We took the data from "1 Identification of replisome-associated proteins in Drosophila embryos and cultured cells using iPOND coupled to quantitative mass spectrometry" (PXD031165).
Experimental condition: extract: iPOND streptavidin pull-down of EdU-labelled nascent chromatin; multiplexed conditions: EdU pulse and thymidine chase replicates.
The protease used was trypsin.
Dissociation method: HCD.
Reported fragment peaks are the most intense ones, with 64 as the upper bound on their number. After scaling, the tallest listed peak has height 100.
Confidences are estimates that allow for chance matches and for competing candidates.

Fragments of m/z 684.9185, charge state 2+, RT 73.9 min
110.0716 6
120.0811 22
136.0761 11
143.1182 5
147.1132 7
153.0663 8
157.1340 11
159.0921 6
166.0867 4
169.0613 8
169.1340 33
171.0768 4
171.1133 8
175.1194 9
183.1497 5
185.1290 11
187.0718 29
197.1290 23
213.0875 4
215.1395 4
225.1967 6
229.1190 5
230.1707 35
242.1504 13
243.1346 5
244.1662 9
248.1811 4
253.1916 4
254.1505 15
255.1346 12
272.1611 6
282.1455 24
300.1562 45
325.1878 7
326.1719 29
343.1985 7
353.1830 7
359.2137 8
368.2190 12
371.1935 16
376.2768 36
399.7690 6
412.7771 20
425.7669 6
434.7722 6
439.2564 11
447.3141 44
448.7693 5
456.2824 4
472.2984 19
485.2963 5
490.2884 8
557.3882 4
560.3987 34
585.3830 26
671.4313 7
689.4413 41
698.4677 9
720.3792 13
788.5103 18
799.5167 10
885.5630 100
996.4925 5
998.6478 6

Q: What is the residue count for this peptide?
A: Number of residues: 11.

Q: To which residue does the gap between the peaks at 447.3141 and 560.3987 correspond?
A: For a gap of 113.0846, the match is leucine or isoleucine (L/I), with residue mass 113.0841.

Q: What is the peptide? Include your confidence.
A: EGLALPVELAK(tmt)
Reliability: 99%

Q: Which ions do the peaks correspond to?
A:
  376.2768 y1
  447.3141 y2
  560.3987 y3
  689.4413 y4
  788.5103 y5
  885.5630 y6
  998.6478 y7
  187.0718 b2
  300.1562 b3
  371.1935 b4
  671.4313 y4-H2O
  434.7722 y6-NH3++
  169.0613 b2-H2O
  282.1455 b3-H2O
  353.1830 b4-H2O
  272.1611 a3
  343.1985 a4
  143.1182 int GL-CO
  157.1340 int LA-CO
  169.1340 int PV-CO
  171.1133 int GL
  185.1290 int LA
  197.1290 int PV
  215.1395 int EL-CO
  229.1190 int VE
  242.1504 int GLA
  243.1346 int EL
  326.1719 int PVE
  439.2564 int LPVE
  230.1707 tag ion

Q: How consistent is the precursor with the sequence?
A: Compared with the calculated m/z (684.9186), the error amounts to -0.2 ppm.

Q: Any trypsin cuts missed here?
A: No missed cleavages.

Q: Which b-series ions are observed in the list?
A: b2, b3 and b4.

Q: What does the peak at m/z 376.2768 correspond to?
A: The ion y1 gives the peak at m/z 376.2768; it corresponds to the last residue (K), charge 1+.